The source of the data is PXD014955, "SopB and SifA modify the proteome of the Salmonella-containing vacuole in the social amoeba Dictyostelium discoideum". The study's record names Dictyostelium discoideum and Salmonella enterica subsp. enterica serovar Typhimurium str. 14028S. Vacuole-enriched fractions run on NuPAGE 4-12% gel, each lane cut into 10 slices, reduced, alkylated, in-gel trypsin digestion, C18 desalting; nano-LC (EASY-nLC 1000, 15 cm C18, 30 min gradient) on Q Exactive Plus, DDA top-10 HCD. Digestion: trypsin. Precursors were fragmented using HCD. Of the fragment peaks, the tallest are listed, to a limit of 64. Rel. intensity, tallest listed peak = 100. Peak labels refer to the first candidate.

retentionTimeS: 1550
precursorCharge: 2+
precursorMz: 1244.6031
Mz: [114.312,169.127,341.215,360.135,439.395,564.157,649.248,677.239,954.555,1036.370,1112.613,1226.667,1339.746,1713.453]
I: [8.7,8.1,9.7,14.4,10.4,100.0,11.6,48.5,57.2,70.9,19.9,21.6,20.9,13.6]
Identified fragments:
954.555,y8
1112.613,y10 +GT
1226.667,y11 +N
1339.746,y12 +L
564.157,b4
677.239,b5 +I
1036.370,b8 +C[Carbamidomethyl]QA
649.248,a5
341.215,internal ILN
Leading candidate: C[Pyro-carbamidomethyl]SWM[Oxidation]IC[Carbamidomethyl]QAILNGTPEQINLLK
Certainty: 35%